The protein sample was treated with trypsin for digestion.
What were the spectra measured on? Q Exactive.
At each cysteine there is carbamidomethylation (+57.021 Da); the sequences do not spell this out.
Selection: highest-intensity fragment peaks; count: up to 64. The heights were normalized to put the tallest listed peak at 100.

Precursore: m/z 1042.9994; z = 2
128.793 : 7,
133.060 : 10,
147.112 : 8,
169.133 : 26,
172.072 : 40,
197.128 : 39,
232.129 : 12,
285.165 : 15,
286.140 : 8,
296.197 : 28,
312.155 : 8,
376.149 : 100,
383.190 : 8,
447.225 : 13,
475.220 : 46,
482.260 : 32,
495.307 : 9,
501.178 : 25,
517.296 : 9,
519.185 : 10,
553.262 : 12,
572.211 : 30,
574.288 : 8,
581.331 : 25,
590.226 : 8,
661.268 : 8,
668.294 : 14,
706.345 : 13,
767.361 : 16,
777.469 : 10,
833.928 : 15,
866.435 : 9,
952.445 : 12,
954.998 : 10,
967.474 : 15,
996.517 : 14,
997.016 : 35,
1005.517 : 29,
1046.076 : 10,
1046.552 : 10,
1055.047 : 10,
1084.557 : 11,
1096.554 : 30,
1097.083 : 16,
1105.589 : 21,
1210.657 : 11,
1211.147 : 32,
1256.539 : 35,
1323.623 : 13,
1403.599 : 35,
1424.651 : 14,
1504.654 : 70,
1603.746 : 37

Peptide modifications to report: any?
No, none to report.

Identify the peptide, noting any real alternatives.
{"VADPVVTFCETVVDTSSMK": "confident, 99%"}

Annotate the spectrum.
1504.654: y13+, 1603.746: y14+, 1403.599: y12+, 1256.539: y11+, 482.260: b5+, 296.197: int. PVV, 581.331: b6+, 767.361: y7+, 967.474: y9+, 668.294: y6+, 553.262: y5+, 866.435: y8+, 286.140: b3+, 383.190: b4+, 312.155: int. DPV, 147.112: y1+

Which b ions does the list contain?
b3, b4, b5 and b6.

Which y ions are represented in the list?
y1, y5, y6, y7, y8, y9, y11, y12, y13 and y14.

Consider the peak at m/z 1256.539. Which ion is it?
m/z 1256.539 represents y11+, namely the last 11 residues (CETVVDTSSMK), charge 1+.

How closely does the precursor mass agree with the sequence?
The computed m/z is 1042.9976; the error is therefore +1.8 ppm.